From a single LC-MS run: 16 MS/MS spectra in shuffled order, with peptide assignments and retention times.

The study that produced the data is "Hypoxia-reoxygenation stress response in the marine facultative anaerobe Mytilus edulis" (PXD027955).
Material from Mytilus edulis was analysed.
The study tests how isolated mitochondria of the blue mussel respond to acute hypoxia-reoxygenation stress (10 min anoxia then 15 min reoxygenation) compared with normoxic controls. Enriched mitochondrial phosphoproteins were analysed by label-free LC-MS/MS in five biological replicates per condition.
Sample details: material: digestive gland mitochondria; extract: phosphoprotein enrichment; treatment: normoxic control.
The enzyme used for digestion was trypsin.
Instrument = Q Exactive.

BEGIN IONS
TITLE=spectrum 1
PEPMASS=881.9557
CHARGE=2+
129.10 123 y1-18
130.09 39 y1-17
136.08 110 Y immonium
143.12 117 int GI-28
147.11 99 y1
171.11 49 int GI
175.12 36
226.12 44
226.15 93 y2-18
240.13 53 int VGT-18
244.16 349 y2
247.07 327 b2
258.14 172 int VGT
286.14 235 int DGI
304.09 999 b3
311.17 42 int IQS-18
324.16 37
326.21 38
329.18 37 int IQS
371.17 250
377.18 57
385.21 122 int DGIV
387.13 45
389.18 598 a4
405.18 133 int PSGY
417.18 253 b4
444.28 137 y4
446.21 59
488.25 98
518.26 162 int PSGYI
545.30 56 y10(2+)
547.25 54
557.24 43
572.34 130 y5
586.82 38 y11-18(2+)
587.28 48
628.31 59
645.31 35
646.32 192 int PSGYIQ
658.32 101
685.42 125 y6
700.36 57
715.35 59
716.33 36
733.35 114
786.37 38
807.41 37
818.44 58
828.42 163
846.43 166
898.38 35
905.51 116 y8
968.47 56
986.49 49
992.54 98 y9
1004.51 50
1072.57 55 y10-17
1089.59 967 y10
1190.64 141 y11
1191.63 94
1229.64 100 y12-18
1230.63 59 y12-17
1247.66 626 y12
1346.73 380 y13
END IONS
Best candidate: MDGIVGTPSGYIQSLPK
ID confidence: 99%
Could also be: none in contention
tR = 102.0 min

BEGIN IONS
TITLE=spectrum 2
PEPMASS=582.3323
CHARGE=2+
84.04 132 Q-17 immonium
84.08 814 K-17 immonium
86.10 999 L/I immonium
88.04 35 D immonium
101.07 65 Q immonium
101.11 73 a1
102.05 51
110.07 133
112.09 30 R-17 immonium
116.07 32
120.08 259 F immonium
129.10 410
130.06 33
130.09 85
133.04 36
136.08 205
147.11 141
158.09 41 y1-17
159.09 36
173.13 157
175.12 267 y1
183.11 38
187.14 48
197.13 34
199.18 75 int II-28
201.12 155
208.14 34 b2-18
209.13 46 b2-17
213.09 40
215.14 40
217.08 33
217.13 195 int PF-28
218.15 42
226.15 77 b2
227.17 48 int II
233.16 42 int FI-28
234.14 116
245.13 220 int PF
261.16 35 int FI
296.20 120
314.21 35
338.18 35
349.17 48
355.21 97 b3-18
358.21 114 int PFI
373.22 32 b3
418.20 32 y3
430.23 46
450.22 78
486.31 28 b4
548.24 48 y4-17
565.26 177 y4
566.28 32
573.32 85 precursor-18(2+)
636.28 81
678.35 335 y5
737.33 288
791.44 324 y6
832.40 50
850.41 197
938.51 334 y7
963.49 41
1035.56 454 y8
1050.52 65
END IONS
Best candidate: KPFIIFQDR
ID confidence: 99%
Could also be: none in contention
tR = 72.7 min

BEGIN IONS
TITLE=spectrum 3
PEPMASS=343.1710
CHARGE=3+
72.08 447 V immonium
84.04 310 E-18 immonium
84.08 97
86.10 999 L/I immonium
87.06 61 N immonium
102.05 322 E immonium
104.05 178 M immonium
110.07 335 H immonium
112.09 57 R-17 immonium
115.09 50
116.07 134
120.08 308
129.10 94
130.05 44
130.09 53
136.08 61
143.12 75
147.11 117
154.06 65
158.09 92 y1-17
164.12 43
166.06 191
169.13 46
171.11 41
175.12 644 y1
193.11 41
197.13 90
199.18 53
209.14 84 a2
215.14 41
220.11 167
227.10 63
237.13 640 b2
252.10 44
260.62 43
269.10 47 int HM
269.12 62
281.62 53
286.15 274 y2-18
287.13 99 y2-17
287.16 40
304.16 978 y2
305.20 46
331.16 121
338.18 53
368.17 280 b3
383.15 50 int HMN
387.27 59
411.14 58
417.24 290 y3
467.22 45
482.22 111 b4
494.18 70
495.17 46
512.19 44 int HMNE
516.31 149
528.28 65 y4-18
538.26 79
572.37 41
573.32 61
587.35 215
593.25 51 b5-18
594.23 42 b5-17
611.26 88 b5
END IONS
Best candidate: VHMNELER
ID confidence: 99%
Could also be: none in contention
tR = 27.6 min

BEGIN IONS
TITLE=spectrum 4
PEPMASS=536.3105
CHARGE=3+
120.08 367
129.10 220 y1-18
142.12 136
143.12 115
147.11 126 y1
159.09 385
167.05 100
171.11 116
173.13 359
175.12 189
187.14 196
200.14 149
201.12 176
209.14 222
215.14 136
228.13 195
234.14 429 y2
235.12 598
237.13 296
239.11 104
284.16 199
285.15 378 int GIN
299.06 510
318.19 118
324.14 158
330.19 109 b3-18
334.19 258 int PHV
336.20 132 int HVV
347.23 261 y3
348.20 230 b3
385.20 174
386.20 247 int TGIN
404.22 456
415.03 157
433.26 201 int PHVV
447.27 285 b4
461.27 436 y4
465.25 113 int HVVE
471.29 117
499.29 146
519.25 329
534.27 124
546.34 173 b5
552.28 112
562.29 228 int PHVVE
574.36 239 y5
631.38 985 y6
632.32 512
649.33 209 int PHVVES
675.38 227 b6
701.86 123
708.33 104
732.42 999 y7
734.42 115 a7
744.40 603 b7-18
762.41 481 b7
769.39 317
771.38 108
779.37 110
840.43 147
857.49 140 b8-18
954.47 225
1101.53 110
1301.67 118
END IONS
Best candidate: IPHVVESLTGINISK
ID confidence: 99%
Could also be: none in contention
Apparently also in the isolation window: ITSLWHTSLFNAHIDTQR/4 at m/z 535.78, with y1 175.12, b2 215.14, y3 404.22, y4 519.25, y6 769.39, y7 840.43, y8 954.47
tR = 90.8 min

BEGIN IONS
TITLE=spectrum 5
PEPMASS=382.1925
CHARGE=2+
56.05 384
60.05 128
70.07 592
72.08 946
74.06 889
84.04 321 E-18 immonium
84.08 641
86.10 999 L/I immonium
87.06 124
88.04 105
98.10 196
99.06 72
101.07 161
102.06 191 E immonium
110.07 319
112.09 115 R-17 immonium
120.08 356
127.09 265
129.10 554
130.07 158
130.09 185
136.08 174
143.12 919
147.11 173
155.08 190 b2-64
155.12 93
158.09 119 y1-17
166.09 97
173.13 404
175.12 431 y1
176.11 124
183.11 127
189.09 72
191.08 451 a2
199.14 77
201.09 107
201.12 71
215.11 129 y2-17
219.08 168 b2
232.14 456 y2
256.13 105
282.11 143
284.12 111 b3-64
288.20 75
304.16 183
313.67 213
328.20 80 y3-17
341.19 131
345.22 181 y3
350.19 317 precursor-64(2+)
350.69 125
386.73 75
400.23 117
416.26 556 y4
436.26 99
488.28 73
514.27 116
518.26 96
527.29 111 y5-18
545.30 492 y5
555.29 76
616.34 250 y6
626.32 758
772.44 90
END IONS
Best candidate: M(+15.99)AEAIGR
ID confidence: 99%
Could also be: none in contention
tR = 14.4 min

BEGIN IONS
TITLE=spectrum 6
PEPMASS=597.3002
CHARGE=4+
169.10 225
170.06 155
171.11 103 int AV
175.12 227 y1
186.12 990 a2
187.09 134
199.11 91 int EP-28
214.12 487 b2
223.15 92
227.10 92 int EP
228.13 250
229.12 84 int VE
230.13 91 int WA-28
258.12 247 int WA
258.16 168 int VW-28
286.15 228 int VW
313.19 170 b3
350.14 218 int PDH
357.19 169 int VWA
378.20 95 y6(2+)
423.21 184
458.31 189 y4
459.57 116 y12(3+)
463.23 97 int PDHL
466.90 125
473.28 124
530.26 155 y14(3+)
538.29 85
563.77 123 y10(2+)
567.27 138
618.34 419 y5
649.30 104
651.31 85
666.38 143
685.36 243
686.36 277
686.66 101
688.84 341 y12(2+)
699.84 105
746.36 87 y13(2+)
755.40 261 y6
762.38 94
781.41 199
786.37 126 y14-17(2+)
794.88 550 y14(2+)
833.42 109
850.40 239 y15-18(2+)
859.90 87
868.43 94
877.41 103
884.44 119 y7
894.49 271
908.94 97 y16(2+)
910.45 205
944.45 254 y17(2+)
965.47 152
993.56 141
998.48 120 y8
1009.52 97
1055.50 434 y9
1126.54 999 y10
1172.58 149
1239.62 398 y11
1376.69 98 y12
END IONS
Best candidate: NVVWAVEPDHLAGNEHC(+57.02)GIIR
ID confidence: 99%
Could also be: none in contention
tR = 85.9 min

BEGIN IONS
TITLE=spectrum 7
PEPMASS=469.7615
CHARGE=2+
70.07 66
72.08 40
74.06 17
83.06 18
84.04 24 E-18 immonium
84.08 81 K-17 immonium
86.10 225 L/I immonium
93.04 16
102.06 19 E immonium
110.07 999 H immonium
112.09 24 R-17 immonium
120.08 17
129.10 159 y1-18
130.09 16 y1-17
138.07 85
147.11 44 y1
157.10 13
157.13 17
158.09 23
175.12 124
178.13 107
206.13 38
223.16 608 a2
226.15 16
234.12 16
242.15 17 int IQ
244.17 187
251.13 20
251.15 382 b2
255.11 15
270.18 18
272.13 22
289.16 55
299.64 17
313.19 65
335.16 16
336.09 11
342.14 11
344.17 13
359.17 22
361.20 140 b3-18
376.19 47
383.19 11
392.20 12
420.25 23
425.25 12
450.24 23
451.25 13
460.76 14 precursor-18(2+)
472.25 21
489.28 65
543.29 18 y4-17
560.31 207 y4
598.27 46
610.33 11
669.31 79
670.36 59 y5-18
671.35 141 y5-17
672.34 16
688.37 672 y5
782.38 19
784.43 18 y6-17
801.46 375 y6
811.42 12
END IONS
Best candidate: HIQQREK
ID confidence: 98%
Could also be: none in contention
tR = 14.1 min

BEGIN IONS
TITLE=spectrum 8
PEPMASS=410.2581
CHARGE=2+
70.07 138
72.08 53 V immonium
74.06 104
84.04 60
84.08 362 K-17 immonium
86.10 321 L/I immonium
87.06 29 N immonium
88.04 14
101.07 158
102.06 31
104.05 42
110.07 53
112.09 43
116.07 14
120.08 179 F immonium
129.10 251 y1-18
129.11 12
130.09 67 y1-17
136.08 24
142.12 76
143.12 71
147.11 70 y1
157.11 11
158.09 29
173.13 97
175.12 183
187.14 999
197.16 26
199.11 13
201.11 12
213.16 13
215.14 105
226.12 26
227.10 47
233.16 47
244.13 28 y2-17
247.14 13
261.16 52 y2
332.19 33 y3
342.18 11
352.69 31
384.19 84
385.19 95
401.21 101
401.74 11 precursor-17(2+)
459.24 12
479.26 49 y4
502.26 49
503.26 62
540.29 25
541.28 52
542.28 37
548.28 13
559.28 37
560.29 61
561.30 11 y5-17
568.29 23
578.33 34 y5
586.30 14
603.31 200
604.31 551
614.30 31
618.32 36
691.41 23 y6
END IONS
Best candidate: KLVFANK
ID confidence: 99%
Could also be: none in contention
tR = 20.2 min

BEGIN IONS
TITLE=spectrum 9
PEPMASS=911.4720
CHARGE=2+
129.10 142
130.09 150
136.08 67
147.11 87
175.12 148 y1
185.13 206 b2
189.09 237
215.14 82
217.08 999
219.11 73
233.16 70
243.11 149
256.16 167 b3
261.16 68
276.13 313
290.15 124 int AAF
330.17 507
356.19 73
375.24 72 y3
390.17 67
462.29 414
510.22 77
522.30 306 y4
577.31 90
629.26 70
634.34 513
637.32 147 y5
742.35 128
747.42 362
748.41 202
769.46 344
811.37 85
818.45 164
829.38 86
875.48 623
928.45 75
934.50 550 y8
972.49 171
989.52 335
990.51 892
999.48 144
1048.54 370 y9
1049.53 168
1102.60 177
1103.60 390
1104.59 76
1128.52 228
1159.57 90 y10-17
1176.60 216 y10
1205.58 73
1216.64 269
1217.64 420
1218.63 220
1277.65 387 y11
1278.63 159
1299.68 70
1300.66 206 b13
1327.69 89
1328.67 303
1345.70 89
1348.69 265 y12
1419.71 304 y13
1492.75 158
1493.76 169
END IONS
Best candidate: LAAFAATQNPSLDFSIR
ID confidence: 90%
Could also be: none in contention
Apparently also in the isolation window: SEIFQNLNGALGDTTLK/2 at m/z 910.97, with y1 147.11, b2 217.08, b3 330.17, y4 462.29, y5 577.31, y6 634.34, y7 747.42, y8 818.45, y9 875.48, y10 989.52, y11 1102.60
tR = 108.9 min

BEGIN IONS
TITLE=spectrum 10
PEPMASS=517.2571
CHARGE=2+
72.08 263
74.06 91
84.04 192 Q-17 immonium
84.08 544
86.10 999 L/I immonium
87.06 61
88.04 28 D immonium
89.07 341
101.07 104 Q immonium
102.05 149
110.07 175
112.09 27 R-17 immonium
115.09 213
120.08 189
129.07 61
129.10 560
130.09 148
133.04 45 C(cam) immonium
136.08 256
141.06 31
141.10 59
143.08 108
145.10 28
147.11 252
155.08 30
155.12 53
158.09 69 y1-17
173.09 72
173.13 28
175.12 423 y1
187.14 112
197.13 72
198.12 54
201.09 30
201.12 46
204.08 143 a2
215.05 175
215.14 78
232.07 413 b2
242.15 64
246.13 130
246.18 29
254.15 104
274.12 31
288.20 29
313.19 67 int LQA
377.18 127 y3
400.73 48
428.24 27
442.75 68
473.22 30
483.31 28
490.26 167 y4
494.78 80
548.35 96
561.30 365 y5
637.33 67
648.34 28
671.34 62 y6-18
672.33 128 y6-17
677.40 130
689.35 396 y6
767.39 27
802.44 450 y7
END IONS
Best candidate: AC(+57.02)LQALSDR
ID confidence: 99%
Could also be: none in contention
tR = 46.5 min

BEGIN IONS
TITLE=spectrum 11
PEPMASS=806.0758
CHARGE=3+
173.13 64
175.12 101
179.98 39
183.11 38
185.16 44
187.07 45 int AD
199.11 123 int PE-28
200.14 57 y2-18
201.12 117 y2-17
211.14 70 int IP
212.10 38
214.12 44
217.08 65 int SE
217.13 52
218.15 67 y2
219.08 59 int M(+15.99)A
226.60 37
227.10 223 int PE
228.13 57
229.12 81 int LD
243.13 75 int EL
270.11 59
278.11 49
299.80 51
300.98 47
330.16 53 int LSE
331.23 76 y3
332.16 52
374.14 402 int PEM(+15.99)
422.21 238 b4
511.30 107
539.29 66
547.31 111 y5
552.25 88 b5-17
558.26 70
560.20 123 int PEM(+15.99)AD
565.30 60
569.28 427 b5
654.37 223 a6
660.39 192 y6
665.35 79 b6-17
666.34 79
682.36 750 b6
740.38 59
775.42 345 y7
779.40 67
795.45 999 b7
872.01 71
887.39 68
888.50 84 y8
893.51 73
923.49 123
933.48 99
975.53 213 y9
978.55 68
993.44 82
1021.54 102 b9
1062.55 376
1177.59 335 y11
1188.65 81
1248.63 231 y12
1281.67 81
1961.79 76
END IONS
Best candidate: NGIHFIIPEM(+15.99)ADSSLDLSELAK
ID confidence: 99%
Could also be: none in contention
tR = 124.4 min

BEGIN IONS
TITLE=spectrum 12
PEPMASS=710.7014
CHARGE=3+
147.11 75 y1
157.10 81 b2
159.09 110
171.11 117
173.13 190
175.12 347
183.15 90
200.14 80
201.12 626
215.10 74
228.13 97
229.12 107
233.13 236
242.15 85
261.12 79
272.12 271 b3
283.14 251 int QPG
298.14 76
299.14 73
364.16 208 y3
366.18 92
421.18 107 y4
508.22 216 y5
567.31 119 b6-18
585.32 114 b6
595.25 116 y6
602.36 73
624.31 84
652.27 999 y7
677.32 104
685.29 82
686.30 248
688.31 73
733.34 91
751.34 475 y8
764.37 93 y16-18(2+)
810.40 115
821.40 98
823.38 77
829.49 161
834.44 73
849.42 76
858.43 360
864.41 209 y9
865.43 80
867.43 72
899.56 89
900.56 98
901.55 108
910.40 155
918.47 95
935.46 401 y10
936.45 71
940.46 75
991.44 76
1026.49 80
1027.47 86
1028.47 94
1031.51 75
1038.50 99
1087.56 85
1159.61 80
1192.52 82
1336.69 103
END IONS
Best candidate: GVDLTVQPGQTVALVGSSGC(+57.02)GK
ID confidence: 99%
Could also be: none in contention
tR = 95.6 min

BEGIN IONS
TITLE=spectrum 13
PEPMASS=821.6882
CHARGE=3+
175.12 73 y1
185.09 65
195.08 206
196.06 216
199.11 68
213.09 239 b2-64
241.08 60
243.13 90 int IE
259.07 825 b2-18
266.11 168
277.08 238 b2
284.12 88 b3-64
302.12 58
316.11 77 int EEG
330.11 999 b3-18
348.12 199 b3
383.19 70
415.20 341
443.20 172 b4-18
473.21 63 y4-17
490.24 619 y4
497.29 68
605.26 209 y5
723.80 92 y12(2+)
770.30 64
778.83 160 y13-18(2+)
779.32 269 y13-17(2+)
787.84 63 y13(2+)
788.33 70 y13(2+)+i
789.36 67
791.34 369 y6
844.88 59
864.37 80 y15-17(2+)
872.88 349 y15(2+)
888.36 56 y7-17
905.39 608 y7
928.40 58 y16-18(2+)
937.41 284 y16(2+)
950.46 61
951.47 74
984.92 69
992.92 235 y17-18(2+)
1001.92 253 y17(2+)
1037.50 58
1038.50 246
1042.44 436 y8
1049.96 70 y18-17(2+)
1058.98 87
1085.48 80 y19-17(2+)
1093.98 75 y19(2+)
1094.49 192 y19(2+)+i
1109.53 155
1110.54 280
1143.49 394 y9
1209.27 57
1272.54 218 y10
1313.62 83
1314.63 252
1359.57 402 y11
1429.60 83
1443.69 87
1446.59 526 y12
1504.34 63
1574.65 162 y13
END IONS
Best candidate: EM(+15.99)AIEEGLQSSETHNWDNSNR
ID confidence: 99%
Could also be: none in contention
tR = 74.0 min

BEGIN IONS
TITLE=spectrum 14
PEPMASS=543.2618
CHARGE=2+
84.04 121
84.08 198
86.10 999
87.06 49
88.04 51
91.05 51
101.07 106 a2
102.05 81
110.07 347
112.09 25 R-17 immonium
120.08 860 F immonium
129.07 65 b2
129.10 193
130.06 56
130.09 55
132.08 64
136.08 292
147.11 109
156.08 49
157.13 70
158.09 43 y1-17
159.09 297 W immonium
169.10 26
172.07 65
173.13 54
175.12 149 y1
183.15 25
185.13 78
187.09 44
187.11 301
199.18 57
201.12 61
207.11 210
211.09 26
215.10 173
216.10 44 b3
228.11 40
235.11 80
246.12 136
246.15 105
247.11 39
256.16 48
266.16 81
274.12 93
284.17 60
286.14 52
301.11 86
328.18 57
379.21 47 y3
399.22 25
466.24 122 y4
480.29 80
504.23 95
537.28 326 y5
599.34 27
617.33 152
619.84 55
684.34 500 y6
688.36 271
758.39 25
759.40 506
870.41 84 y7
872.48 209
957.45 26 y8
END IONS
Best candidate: GASWFASFGR
ID confidence: 99%
Could also be: none in contention
tR = 99.4 min

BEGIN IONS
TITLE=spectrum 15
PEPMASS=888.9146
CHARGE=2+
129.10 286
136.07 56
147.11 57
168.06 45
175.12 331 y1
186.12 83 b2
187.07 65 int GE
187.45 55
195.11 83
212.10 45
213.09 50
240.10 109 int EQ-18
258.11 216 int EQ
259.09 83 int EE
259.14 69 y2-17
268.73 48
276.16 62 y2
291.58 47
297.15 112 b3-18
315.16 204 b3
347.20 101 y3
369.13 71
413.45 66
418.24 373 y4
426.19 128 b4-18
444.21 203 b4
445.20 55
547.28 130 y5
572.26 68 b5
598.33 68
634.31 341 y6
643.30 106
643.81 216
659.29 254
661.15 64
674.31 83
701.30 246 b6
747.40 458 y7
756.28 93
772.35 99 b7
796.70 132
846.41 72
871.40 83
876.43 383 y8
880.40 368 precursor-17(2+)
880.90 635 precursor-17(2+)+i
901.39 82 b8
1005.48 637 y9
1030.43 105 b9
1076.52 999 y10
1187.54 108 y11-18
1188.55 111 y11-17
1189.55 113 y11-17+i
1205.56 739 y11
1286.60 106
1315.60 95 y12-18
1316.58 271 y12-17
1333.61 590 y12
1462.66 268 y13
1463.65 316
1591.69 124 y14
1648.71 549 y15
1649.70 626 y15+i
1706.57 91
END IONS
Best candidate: KGEEQEAEELSEAATR
ID confidence: 99%
Could also be: none in contention
tR = 65.8 min

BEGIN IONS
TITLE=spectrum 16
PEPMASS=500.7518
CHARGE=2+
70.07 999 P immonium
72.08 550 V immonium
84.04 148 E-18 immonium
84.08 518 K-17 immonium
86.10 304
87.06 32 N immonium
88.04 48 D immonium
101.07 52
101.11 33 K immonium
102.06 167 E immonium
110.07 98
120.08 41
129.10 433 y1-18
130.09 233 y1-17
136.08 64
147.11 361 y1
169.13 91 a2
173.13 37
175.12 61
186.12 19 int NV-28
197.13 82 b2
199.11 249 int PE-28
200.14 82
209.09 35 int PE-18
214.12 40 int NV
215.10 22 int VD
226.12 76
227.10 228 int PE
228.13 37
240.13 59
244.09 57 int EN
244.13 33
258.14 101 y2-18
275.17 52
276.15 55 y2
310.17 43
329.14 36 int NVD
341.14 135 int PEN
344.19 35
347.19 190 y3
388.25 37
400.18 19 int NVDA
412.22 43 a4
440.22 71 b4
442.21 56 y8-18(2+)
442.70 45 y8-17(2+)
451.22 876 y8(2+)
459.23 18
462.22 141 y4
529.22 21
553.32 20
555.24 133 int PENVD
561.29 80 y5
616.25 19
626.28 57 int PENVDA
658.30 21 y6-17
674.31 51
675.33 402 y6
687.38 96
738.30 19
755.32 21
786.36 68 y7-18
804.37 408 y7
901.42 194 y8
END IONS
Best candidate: VPENVDAEK
ID confidence: 99%
Could also be: none in contention
tR = 23.4 min